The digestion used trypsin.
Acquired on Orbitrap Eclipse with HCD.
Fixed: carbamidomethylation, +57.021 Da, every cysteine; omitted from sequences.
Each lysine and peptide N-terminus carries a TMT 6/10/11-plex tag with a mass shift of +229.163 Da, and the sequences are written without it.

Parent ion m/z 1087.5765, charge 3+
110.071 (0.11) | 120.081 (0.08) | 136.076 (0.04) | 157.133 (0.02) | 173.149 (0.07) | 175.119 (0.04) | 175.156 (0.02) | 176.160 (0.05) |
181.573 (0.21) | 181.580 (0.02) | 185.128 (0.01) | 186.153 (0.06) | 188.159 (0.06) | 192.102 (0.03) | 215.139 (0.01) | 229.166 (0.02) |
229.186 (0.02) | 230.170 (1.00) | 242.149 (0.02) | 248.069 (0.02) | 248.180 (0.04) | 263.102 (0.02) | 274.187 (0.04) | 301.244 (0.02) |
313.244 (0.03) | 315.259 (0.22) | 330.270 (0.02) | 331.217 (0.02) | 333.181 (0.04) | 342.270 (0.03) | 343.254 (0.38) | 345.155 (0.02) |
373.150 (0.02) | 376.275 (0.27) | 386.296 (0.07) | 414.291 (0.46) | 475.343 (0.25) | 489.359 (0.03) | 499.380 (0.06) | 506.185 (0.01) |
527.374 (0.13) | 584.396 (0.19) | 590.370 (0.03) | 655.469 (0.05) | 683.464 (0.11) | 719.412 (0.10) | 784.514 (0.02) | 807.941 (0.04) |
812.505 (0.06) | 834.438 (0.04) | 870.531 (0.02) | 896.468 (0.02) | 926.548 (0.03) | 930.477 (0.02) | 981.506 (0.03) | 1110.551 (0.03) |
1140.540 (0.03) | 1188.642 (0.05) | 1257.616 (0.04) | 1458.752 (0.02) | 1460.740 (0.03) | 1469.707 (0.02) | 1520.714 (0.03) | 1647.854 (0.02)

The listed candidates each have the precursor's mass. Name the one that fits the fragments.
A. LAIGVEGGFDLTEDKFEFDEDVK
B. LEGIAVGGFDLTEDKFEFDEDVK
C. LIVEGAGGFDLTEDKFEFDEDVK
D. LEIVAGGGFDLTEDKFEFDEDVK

A fits best. b and y ions that find a matching peak: 17 for A, 13 for B, 13 for C and 13 for D.

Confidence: 99%
Peak labels: 376.275 (y_1 +K), 475.343 (y_2 +V), 590.370 (y_3 +D), 719.412 (y_4 +E), 834.438 (y_5 +D), 981.506 (y_6 +F), 1110.551 (y_7 +E), 1257.616 (y_8 +F), 807.941 (y_9^2 +K), 343.254 (b_1 +L), 414.291 (b_2 +A), 527.374 (b_3 +I), 584.396 (b_4 +G), 683.464 (b_5 +V), 812.505 (b_6 +E), 926.548 (b_8 +GG), 1188.642 (b_10 +FD), 315.259 (a_1), 386.296 (a_2), 499.380 (a_3), 655.469 (a_5), 784.514 (a_6), 157.133 (internal-AI-28), 185.128 (internal-AI), 215.139 (internal-LT), 242.149 (internal-AIG), 263.102 (internal-FD), 120.081 (F immonium), 230.170 (intact tag)